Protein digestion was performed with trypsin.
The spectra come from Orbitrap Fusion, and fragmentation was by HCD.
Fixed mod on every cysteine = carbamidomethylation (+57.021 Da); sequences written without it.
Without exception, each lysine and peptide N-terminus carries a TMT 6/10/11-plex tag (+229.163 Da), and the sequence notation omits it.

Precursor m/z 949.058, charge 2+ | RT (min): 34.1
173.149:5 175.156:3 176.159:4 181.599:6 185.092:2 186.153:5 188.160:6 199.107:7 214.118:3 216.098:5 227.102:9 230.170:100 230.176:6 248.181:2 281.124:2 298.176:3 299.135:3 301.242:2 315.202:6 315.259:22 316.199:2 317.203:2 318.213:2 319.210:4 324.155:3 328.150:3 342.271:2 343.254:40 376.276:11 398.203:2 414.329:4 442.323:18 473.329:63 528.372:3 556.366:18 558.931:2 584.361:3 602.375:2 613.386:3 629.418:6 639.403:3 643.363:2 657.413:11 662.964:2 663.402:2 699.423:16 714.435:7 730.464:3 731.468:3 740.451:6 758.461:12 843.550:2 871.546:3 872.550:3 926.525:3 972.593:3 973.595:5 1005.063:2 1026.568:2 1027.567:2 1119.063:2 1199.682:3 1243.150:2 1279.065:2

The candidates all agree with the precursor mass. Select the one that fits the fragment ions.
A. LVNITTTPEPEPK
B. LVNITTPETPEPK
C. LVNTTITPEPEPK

LVNTTITPEPEPK, listed as C. Number of matched b and y ions: 10 for A, 9 for B and 12 for C.

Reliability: secure, 99%
Peaks accounted for:
  199.107 TP internal
  214.118 VN internal
  216.098 NT internal
  227.102 PE internal
  230.170 tag ion
  315.259 a_1
  324.155 PEP internal
  328.150 TPE internal
  343.254 b_1
  376.276 y_1
  414.329 a_2
  442.323 b_2
  473.329 y_2
  528.372 a_3
  556.366 b_3
  584.361 y_3-H2O
  602.375 y_3
  629.418 a_4
  639.403 b_4-H2O
  657.413 b_4
  699.423 y_4
  730.464 a_5
  740.451 b_5-H2O
  758.461 b_5
  843.550 a_6
  871.546 b_6
  872.550 b_6 13C
  972.593 b_7
  1026.568 y_7
  1027.567 y_7 13C